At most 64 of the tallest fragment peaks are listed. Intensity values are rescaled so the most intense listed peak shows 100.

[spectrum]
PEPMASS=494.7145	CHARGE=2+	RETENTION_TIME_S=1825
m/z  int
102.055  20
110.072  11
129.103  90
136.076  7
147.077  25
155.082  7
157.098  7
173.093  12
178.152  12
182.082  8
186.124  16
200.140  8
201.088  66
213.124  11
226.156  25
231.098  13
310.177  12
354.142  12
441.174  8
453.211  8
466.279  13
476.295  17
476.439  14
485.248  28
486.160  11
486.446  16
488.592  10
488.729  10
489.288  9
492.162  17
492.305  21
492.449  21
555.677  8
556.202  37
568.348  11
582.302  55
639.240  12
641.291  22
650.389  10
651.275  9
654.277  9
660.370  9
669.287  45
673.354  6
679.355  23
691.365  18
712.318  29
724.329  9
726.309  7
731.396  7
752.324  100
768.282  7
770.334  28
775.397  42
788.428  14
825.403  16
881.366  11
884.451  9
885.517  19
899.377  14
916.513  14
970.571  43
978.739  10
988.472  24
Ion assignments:
102.055: Imm-E
110.072: Imm-H
201.088: y2-H2O+
354.142: b3+
441.174: b4+
453.211: internal-HSDL
556.202: b5+
641.291: a6+
651.275: b6-H2O+
669.287: b6+
752.324: b7-H2O+
770.334: b7+
881.366: b8-H2O+
899.377: b8+
Peptide: SEHSDLTEA (confidence 99%)
PTMs: none
Formula: C39H61N11O19
Theoretical neutral mass: 987.4145 Da
Mass error: -0.1 ppm
Matched intensity: 32%
Bonds covered: 6 of 8
Protein: Ubiquitin carboxyl-terminal hydrolase 53 (USP53, Q70EK8)
Location: 253-261
Measured neutral mass: 987.414 Da
Residues whose order the peaks leave open: S1-H3

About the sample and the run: The sample was prepared from Homo sapiens. HLA class I complexes immunoprecipitated with W6/32 antibody, eluted with acetic acid, peptides separated on ProSwift RP-1S into two pooled fractions (even/odd), label-free, Orbitrap Fusion Lumos. Sample details: strain: HCT116; material: colon cancer cells. Protease: none. The measurements were made on Orbitrap Fusion Lumos.